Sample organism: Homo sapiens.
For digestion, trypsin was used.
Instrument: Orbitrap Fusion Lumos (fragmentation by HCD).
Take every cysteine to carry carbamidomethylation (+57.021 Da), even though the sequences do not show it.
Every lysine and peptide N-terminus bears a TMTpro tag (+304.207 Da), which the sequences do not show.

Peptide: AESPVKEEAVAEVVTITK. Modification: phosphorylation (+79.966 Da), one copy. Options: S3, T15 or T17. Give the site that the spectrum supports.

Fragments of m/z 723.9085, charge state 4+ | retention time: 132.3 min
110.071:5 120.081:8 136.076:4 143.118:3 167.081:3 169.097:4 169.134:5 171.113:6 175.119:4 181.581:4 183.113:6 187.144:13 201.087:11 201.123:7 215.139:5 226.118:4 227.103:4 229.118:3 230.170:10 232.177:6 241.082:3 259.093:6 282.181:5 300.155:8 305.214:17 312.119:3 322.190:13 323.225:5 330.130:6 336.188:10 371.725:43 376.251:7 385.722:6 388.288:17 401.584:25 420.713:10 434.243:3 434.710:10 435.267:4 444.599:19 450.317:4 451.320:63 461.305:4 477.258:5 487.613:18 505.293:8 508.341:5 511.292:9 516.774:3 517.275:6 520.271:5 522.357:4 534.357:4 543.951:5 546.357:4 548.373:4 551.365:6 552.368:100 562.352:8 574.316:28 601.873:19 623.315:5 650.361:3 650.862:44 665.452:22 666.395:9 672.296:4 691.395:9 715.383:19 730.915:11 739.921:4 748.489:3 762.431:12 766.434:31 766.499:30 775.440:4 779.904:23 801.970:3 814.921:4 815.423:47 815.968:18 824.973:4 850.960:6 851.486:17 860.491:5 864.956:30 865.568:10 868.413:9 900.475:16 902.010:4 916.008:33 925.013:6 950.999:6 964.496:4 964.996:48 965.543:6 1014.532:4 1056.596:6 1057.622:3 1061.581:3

site: S3 | peptide: AES[Phospho]PVKEEAVAEVVTITK. The fragment evidence, b6++ at 650.862, b9++ at 815.423 and b12++ at 964.996, agrees with S3 but not with T15. Evidence: y2 at 552.368, b9++ at 815.423 and b12++ at 964.996. Fits S3. Does not fit T17.

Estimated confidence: firm
Annotation: y2 552.368, y1 451.320, b12++ 964.996, b9++ 815.423, b6++ 650.862, b12-H3PO4++ 916.008, b9-H3PO4++ 766.434, b10++ 864.956, y4 766.499, b3-H3PO4 574.316, b8++ 779.904, y3 665.452, b6-H3PO4++ 601.873, b7++ 715.383, b10-H3PO4++ 815.968, intact tag 305.214, b11-H3PO4++ 851.486, b11++ 900.475, internal-TI-CO 187.144, internal-KEEA 762.431, b8-H3PO4++ 730.915, internal-EA 201.087, y5 865.568, b7-H3PO4++ 666.395, b5 868.413, internal-KEE 691.395, internal-KE 562.352, internal-EAV 300.155, b2 505.293, b1 376.251, internal-VT 201.123, internal-EEA 330.130, internal-AV 171.113, internal-VT-H2O 183.113, internal-EE 259.093, b13-H3PO4++ 965.543, internal-TI 215.139, y2-H2O 534.357, b13++ 1014.532, b3 672.296, internal-EV 229.118, internal-AV-CO 143.118, internal-EE-H2O 241.082, y4-H2O 748.489, internal-EEA-H2O 312.119